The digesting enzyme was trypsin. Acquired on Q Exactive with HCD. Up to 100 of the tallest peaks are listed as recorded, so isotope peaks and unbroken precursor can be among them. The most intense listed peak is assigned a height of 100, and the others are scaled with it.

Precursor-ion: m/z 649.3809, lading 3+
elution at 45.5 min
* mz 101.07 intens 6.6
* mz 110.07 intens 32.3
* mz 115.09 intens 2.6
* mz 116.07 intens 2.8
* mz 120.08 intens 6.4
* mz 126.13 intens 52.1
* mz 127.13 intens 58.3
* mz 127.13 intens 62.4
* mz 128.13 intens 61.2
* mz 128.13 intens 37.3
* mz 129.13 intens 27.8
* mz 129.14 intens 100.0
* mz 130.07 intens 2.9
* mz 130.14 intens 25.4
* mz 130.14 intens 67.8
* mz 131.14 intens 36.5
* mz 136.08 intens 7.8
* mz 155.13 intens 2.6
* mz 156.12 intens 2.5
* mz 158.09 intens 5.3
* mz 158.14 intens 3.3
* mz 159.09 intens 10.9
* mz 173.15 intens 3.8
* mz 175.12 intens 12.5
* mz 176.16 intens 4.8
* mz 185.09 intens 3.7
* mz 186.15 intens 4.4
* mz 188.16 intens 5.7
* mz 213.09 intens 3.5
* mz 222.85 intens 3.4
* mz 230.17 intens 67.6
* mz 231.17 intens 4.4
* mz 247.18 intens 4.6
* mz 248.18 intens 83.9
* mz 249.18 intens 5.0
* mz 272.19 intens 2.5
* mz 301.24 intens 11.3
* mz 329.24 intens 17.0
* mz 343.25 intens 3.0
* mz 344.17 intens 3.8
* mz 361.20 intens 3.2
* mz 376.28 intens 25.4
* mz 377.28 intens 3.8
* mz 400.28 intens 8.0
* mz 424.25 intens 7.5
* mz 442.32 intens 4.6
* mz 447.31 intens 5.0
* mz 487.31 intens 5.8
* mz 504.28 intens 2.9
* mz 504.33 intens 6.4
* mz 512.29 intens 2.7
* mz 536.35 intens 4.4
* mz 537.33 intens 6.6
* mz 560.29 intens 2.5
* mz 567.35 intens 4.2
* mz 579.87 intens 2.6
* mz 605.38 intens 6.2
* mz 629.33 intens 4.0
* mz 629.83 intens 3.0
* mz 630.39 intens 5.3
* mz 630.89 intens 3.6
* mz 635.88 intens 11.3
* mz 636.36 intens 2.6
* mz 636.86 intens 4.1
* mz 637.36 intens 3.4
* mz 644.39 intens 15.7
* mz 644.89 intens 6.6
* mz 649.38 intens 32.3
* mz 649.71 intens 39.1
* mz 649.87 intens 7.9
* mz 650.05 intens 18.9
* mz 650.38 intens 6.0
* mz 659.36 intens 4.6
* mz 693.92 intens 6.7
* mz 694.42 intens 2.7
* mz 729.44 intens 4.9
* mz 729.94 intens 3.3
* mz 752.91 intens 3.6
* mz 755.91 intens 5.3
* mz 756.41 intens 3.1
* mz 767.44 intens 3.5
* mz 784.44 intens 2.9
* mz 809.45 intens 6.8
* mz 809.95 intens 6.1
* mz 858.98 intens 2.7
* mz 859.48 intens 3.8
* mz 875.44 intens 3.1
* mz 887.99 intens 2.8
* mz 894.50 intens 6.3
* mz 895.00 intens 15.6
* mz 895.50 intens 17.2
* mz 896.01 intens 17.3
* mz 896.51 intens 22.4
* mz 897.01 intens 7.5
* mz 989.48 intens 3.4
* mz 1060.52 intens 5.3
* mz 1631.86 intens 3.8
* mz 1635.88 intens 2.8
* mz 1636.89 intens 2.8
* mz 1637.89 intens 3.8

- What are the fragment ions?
  175.12: y1; 361.20: y2; 560.29: y4; 659.36: y5; 875.44: y7; 989.48: y8; 1060.52: y9; 752.91: y11(2+); 809.45: y12(2+); 329.24: b1; 442.32: b2; 536.35: b6(2+); 579.87: b7(2+); 644.39: b8(2+); 693.92: b9(2+); 729.44: b10(2+); 158.09: y1-NH3; 344.17: y2-NH3; 635.88: b8-NH3(2+); 301.24: a1; 649.38: prec(3+); 101.07: immonium Q; 159.09: immonium W; 230.17: intact tag; 126.13: reporter; 127.13: reporter; 127.13: reporter; 128.13: reporter; 128.13: reporter; 129.13: reporter; 129.14: reporter; 130.14: reporter; 130.14: reporter; 131.14: reporter; 231.17: intact tag isotope; 644.89: b8(2+) isotope; 649.71: prec(3+) isotope; 650.05: prec(3+) 2nd isotope; 650.38: prec(3+) 3rd isotope; 694.42: b9(2+) isotope; 729.94: b10(2+) isotope; 809.95: y12(2+) isotope

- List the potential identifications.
  1. (tmt)-VLSK(tmt)ANSEVAQWR | high, 99%

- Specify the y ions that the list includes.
  y1, y2, y4, y5, y7, y8, y9, y11 and y12.

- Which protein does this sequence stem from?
  Myosin-6 (Myh6, Q02566), residues 1362 to 1374; number of other genes with the same peptide: 1.

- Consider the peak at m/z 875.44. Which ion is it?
  The ion at m/z 875.44 is y7, corresponding to the last 7 residues (SEVAQWR), charge 1+.

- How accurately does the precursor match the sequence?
  theoretical_mz=649.3790; error=+3.0 ppm.